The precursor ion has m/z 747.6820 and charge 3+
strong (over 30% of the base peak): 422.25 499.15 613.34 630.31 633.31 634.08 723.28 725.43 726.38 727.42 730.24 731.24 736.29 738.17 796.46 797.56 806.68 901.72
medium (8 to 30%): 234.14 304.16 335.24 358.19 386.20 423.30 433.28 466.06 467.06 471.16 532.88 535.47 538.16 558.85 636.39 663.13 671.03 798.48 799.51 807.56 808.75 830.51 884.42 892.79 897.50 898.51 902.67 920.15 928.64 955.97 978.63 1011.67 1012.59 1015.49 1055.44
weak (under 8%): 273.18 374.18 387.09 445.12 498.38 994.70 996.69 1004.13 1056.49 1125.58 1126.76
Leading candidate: ISNAN[Deamidated]EISANTNNTC[Carbamidomethyl]TISTSK
Probability correct: 70%
Competing matches: ISN[Deamidated]ANEISANTNNTC[Carbamidomethyl]TISTSK - 25%
Same sequence; the site is what is uncertain.
Protein: SWI/SNF global transcription activator complex subunit SWP82 (SWP82, P43554)
Protein positions: 249-269
What each peak is for the leading candidate:
| m/z | ion |
|---|---|
| 234.14 | y2+ |
| 335.24 | y3+ |
| 386.20 | b4+ |
| 387.09 | b4+ isotope |
| 422.25 | y4+ |
| 423.30 | y4+ isotope |
| 535.47 | y5+ |
| 558.85 | b11++ |
| 630.31 | b6+ |
| 636.39 | y6+ |
| 671.03 | y12++ |
| 723.28 | b14++ |
| 725.43 | b7-H2O+ |
| 726.38 | b7-NH3+ |
| 727.42 | b7-NH3+ isotope |
| 796.46 | y7+ |
| 806.68 | y15++ |
| 830.51 | b8+ |
| 884.42 | b9-NH3+ |
| 897.50 | y8+ |
| 901.72 | b17-H2O++ |
| 928.64 | y17++ |
| 1015.49 | b10+ |
| 1125.58 | y10+ |

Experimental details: The specimen is from Saccharomyces cerevisiae. The sample: material: Snf2-GFP affinity purification; extract: GFP nanobody pull-down, in-gel trypsin digest. Protein digestion was performed with trypsin. Spectra were acquired on Orbitrap Fusion. Fragments were measured at unit resolution, so match them within 0.5 m/z.